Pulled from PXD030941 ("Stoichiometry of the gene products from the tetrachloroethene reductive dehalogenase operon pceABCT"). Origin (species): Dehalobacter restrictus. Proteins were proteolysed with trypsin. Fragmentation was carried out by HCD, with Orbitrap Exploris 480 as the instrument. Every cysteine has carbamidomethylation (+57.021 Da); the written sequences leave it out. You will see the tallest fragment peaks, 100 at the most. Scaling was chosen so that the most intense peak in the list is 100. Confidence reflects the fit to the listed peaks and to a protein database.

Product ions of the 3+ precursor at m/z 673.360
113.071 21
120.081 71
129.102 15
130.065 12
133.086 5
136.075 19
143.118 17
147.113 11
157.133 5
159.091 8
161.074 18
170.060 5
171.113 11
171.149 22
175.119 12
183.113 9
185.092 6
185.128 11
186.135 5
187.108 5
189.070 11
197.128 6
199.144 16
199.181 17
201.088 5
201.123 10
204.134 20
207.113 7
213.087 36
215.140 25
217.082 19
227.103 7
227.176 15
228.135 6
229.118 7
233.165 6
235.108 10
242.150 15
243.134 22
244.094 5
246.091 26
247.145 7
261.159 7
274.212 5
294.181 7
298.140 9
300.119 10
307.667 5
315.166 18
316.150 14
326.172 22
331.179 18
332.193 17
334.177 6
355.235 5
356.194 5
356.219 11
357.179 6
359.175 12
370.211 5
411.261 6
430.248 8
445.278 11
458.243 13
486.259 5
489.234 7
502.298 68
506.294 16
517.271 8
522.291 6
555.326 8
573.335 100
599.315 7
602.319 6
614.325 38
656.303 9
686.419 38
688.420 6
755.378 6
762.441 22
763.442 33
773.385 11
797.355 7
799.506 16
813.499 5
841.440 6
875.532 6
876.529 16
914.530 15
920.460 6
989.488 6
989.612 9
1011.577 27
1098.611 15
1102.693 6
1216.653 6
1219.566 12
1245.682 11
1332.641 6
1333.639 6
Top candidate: GMGLVSEVFSPDLLAGLQGK 0.99
Modifications: none
Matched intensity: 65%
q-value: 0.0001
Protein match: Amidophosphoribosyltransferase (purF, A0A857DGT2)
Protein positions: 59-78
Precursor neutral mass: 2017.058 Da
Order not shown by the fragments: G1-M2, S6-V8
Fragment matches: 120.081 immonium F; 129.102 y1-H2O+; 143.118 internal-GL-CO; 147.113 y1+; 157.133 internal-LA-CO; 161.074 a2+; 171.113 internal-GL; 185.092 internal-SP; 185.128 internal-LA; 187.108 y2-NH3+; 189.070 b2+; 199.181 internal-LL-CO; 201.123 internal-EV-CO; 204.134 y2+; 207.113 internal-FS-CO; 213.087 internal-PD; 217.082 internal-SE; 227.176 internal-LL; 229.118 internal-EV; 235.108 internal-FS; 242.150 internal-LQ; 246.091 b3+; 247.145 internal-VF; 298.140 internal-VSE-H2O; 300.119 internal-SPD; 315.166 y3-NH3+; 316.150 internal-VSE; 326.172 internal-PDL; 331.179 a4+; 332.193 y3+; 334.177 internal-VFS; 355.235 internal-LLAG; 356.194 internal-GLQG; 359.175 b4+; 370.211 internal-AGLQ; 430.248 a5+; 445.278 y4+; 458.243 b5+; 502.298 y5+; 506.294 y10++; 573.335 y6+; 656.303 b7-H2O+; 686.419 y7+; 755.378 b8-H2O+; 773.385 b8+; 799.506 y8+; 914.530 y9+; 920.460 b9+; 1011.577 y10+; 1098.611 y11+; 1219.566 b12+; 1245.682 y12+; 1332.641 b13+; 1333.639 b13+ M+1